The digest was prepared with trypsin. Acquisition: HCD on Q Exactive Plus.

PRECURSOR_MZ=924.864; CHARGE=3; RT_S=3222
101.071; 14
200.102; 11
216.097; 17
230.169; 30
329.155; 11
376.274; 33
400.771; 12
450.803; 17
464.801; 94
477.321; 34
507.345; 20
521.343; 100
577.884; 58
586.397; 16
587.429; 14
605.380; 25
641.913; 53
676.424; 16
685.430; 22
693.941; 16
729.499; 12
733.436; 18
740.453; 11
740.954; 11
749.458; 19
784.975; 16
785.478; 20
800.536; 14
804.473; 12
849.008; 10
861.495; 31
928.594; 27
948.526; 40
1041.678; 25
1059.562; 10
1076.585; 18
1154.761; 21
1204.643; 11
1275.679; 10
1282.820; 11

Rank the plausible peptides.
* (+229.16)-K(+229.16)AAAQLLQSQAQQSGAQQTK(+229.16) - 0.99

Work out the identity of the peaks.
Q immonium at 101.071, int AQ at 200.102, int QS at 216.097, whole tag at 230.169, y1 at 376.274, b4++ at 400.771, b5++ at 464.801, y2 at 477.321, b6++ at 521.343, b7++ at 577.884, b1 at 587.429, y3 at 605.380, b8++ at 641.913, b9-H2O++ at 676.424, b9++ at 685.430, b3 at 729.499, y4 at 733.436, b10-H2O++ at 740.453, b10-H2O++ 13C at 740.954, b10++ at 749.458, b11++ at 784.975, b11++ 13C at 785.478, b4 at 800.536, y5 at 804.473, b12++ at 849.008, y6 at 861.495, b5 at 928.594, y7 at 948.526, b6 at 1041.678, y8-NH3 at 1059.562, y8 at 1076.585, b7 at 1154.761, y9 at 1204.643, y10 at 1275.679, b8 at 1282.820

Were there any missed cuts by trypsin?
1, on the C-terminal side of K1.